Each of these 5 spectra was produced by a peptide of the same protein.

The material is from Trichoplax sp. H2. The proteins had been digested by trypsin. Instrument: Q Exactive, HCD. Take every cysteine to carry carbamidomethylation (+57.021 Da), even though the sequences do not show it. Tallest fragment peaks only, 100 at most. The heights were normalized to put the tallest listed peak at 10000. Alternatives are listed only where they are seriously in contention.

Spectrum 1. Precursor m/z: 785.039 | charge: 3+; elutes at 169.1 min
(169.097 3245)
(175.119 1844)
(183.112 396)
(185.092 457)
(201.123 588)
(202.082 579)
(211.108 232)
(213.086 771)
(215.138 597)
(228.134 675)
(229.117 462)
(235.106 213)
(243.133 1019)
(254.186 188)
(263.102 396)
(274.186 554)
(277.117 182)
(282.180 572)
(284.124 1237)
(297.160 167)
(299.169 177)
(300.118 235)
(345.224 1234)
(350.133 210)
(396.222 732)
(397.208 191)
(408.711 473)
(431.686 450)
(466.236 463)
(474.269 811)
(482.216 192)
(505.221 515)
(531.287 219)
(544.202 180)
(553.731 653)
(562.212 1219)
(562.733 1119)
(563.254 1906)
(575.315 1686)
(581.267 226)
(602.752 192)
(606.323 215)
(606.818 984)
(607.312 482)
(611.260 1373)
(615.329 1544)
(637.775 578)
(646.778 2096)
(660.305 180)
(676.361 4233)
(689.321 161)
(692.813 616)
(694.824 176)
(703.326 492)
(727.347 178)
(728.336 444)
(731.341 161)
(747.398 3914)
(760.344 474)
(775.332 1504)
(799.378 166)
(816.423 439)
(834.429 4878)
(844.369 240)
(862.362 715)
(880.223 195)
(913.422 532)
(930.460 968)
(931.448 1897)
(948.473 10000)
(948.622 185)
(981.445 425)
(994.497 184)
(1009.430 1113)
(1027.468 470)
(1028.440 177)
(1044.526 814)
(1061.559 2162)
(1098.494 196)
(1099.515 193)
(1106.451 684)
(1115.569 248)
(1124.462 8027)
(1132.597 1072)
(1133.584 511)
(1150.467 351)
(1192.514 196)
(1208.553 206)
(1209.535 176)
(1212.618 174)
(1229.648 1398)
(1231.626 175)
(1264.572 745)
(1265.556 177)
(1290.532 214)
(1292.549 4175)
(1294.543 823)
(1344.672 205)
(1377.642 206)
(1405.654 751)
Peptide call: YRNEPDSFDPAINSATTEAVR (secure, 99%)
Peak labels: y1 175.119; y2 274.186; y3 345.224; y4 474.269; y5 575.315; y6 676.361; y7 747.398; y8 834.429; y9 948.473; y10 1061.559; y10++ 531.287; y11 1132.597; y12 1229.648; y12++ 615.329; y13 1344.672; b4 563.254; b5 660.305; b6 775.332; b7 862.362; b7++ 431.686; b8 1009.430; b8++ 505.221; b9 1124.462; b9++ 562.733; b10++ 611.260; b11 1292.549; b11++ 646.778; b12 1405.654; b12++ 703.326; b13++ 760.344; y8-H2O 816.423; y8-H2O++ 408.711; y9-H2O 930.460; y9-NH3 931.448; y10-NH3 1044.526; y11-NH3 1115.569; y12-NH3 1212.618; y12-H2O++ 606.323; y12-NH3++ 606.818; b7-H2O 844.369; b9-H2O 1106.451; b9-H2O++ 553.731; b10-NH3++ 602.752; b11-H2O++ 637.775; a8 981.445; a12 1377.642; int PA 169.097; int PD-CO 185.092; int NS 202.082; int PD 213.086; int IN 228.134; int SF 235.106; int FD 263.102; int PAI 282.180; int DPA 284.124; int AIN 299.169; int PDS 300.118; int DSF 350.133; int PAIN 396.222; int DPAI 397.208; int PDSFD 562.212

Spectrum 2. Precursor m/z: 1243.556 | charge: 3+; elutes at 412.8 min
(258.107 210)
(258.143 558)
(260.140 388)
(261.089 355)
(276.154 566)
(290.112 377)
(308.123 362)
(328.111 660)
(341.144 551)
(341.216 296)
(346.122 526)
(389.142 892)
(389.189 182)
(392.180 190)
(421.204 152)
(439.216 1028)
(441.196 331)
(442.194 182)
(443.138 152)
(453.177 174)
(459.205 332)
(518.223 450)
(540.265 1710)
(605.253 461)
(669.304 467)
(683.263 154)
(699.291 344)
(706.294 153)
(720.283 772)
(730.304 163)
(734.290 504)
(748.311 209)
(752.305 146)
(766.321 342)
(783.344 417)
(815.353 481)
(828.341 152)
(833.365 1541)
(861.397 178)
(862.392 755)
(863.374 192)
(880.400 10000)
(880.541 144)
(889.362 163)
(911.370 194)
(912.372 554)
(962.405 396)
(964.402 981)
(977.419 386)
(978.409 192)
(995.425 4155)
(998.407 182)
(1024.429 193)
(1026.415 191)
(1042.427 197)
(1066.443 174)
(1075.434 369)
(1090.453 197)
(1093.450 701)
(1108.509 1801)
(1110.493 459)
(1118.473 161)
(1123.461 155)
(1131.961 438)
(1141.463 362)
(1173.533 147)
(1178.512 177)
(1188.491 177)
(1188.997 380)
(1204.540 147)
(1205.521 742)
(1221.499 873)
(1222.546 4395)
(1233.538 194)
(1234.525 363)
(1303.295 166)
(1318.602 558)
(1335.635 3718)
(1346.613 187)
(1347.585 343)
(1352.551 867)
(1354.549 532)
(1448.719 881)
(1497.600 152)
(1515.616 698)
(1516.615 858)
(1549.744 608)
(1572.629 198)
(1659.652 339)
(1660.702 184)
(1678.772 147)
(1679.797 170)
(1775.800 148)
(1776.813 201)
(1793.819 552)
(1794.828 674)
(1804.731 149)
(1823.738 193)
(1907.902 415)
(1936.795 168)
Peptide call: MKEESDIMEQMYGSYIDETILNLDPNETYEK (secure, 99%)
Peak labels: y2 276.154; y3 439.216; y4 540.265; y5 669.304; y6 783.344; y6++ 392.180; y7 880.400; y8 995.425; y9 1108.509; y10 1222.546; y11 1335.635; y12 1448.719; y13 1549.744; y15 1793.819; y22++ 1318.602; b2 260.140; b3 389.189; b4 518.223; b5 605.253; b6 720.283; b7 833.365; b8 964.402; b9 1093.450; b10 1221.499; b11 1352.551; b12 1515.616; b13 1572.629; b14 1659.652; b18++ 1090.453; y2-H2O 258.143; y3-H2O 421.204; y6-NH3 766.321; y7-H2O 862.392; y7-NH3 863.374; y8-H2O 977.419; y8-NH3 978.409; y10-H2O 1204.540; y10-NH3 1205.521; y15-H2O 1775.800; y15-NH3 1776.813; b7-H2O 815.353; b9-H2O 1075.434; b12-H2O 1497.600; b15-H2O 1804.731; b19-H2O++ 1131.961; b20-H2O++ 1188.491; b20-NH3++ 1188.997; int EQ 258.107; int ME 261.089; int YGS-H2O 290.112; int YGS 308.123; int EES-H2O 328.111; int PNE 341.144; int ILN 341.216; int EES 346.122; int PNET 442.194; int IDET 459.205; int PNETYE 734.290; b12 isotope 1516.615; y15 isotope 1794.828

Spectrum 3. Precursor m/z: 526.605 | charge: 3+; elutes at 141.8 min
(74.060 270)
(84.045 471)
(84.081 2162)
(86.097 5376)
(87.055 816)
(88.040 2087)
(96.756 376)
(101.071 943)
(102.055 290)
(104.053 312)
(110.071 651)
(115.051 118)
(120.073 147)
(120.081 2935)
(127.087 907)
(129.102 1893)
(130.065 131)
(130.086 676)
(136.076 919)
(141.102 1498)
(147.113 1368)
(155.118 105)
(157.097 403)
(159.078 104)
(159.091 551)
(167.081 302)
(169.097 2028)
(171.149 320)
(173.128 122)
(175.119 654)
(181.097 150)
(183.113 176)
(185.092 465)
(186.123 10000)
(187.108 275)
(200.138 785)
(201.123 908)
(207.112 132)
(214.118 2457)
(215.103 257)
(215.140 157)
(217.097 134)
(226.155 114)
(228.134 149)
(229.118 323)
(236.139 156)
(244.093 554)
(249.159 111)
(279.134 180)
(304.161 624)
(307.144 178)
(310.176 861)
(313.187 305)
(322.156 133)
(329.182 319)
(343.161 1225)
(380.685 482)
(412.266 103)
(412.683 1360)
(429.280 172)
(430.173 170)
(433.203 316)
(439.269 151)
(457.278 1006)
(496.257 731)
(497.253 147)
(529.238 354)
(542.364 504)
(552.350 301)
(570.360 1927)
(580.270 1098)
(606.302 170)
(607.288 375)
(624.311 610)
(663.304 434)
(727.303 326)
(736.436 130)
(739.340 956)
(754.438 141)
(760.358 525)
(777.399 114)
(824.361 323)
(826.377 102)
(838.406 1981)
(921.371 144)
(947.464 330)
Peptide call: KGTGIIPSPM(+15.99)FEER (secure, 99%)
Peak labels: y1 175.119; y2 304.161; y3 433.203; y4 580.270; y5 727.303; y6 824.361; y6++ 412.683; b2 186.123; b5 457.278; b6 570.360; b8 754.438; y5-CH4SO 663.304; y6-CH4SO 760.358; y6-CH4SO++ 380.685; b2-NH3 169.097; b5-H2O 439.269; b6-H2O 552.350; b8-H2O 736.436; a5 429.280; a6 542.364; int PS-CO 157.097; int PS-H2O 167.081; int PS 185.092; int GTGI 329.182; Imm-T 74.060; Imm-E-H2O 84.045; Imm-K-NH3 84.081; Imm-L/I 86.097; Imm-E 102.055; Imm-M 104.053; Imm-F 120.081
Likely co-fragmented peptide: NVVDQWYK (2+), giving y1 147.113; b2 214.118; y2 310.176; b3 313.187; y3 496.257; y4 624.311; y5 739.340; y6 838.406

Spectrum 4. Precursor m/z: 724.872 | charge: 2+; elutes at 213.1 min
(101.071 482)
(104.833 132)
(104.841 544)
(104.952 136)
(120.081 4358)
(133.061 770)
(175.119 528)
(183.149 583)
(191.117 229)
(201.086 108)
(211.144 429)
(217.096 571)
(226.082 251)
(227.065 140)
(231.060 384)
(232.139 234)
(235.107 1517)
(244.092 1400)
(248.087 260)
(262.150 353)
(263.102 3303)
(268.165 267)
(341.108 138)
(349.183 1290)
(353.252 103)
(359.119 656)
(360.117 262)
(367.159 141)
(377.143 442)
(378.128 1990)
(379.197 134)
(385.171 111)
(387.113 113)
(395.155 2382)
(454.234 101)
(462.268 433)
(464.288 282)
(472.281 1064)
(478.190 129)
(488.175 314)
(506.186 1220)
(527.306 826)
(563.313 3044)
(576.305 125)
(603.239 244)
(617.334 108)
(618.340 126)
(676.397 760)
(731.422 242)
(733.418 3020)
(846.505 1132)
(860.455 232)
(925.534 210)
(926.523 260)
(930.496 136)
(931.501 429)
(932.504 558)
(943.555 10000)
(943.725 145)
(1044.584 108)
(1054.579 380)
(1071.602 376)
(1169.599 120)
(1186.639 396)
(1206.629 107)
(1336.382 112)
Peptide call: FDDQPLGITISSR (secure, 99%)
Peak labels: y1 175.119; y2 262.150; y3 349.183; y4 462.268; y5 563.313; y6 676.397; y7 733.418; y8 846.505; y9 943.555; y9++ 472.281; y11 1186.639; b2 263.102; b3 378.128; b4 506.186; b5 603.239; y9-NH3 926.523; y10-NH3 1054.579; y10-H2O++ 527.306; b3-H2O 360.117; b4-H2O 488.175; a2 235.107; a4 478.190; int PL-CO 183.149; int PL 211.144; int DD 231.060; int DQ 244.092; int PLG 268.165; int DDQ 359.119; Imm-Q 101.071; Imm-F 120.081

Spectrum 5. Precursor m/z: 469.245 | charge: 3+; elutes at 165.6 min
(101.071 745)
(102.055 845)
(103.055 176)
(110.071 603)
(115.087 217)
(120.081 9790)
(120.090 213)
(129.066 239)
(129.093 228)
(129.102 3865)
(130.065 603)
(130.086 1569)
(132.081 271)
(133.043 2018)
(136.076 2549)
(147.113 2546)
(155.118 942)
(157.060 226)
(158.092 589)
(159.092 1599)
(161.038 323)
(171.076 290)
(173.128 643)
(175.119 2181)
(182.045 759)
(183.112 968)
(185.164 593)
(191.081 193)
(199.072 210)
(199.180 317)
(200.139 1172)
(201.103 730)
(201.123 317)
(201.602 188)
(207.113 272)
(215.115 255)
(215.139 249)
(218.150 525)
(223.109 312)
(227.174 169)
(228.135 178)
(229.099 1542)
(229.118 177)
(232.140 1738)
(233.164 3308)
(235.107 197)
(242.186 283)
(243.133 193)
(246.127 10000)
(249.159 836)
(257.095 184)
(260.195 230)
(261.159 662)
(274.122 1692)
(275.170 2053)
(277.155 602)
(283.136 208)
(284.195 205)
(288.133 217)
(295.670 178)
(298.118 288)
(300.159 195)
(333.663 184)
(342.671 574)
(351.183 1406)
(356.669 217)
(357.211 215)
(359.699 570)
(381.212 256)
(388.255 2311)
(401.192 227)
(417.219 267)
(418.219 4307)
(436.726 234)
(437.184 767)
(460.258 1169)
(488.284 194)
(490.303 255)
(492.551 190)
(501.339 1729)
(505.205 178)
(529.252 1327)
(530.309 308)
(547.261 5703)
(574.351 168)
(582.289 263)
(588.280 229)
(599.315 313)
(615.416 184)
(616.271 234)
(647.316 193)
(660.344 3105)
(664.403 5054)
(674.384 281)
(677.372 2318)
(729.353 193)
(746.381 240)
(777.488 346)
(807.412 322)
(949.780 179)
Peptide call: LKDNQFLEWGR (secure, 99%)
Peak labels: y1 175.119; y2 232.140; y3 418.219; y4 547.261; y5 660.344; y6 807.412; b2 242.186; b3 357.211; b5 599.315; b5++ 300.159; b6 746.381; y1-NH3 158.092; y2-NH3 215.115; y3-NH3 401.192; y4-H2O 529.252; b5-NH3 582.289; b6-NH3 729.353; int DNQF 505.205; Imm-Q 101.071; Imm-E 102.055; Imm-F 120.081; Imm-W 159.092
Likely co-fragmented peptide: CLYLLGAK (2+), giving y1 147.113; y2 218.150; b2 274.122; y3 275.170; y4 388.255; b3 437.184; y5 501.339; y6 664.403; y7 777.488

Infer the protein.
MAGUK p55 subfamily member 2 (TRIADDRAFT_63748, B3RRY4, Trichoplax adhaerens).

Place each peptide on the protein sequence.
YRNEPDSFDPAINSATTEAVR (133-153), FDDQPLGITISSR (160-172), KGTGIIPSPMFEER (291-304), LKDNQFLEWGR (424-434), MKEESDIMEQMYGSYIDETILNLDPNETYEK (506-536).

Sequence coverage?
90 of 557 residues; coverage 16%.